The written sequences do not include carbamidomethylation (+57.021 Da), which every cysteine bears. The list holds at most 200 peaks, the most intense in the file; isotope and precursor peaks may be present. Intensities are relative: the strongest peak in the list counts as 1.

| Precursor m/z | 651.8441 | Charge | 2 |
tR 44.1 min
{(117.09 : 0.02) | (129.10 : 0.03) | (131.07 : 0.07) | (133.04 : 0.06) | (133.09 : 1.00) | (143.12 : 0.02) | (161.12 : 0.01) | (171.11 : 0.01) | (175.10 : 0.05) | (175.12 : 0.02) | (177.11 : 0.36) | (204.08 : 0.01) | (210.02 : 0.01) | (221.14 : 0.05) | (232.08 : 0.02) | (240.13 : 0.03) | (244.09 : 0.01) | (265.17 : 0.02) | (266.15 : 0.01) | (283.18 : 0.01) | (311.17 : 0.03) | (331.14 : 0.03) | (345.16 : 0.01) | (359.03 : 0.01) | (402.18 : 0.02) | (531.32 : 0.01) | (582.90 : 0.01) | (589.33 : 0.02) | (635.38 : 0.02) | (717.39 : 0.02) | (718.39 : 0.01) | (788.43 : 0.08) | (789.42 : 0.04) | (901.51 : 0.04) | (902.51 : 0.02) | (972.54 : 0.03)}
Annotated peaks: y1 +R at 175.12 | y5 at 589.33 | y6 +Q at 717.39 | y7 +A at 788.43 | y8 +I at 901.51 | y9 +A at 972.54 | b2 +GL at 171.11 | b3 +C at 331.14 | b4 +A at 402.18 | a2 at 143.12 | imm C(cam) at 133.04 | y7 iso1 at 789.42 | y8 iso1 at 902.51
Matches:
1. GLCAIAQAE(me)SLR	very low, 35%

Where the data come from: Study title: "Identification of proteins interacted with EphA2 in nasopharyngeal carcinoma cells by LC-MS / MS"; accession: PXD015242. Sampled organism(s): Homo sapiens. Conditions of this sample: strain: 5-8F nasopharyngeal carcinoma cell line; material: cell lysate; health: nasopharyngeal carcinoma; extract: anti-EphA2 co-immunoprecipitate, SDS-PAGE in-gel tryptic digest. Enzymatic digestion was performed using trypsin. Peptides were fragmented with HCD and the spectra were recorded on Q Exactive.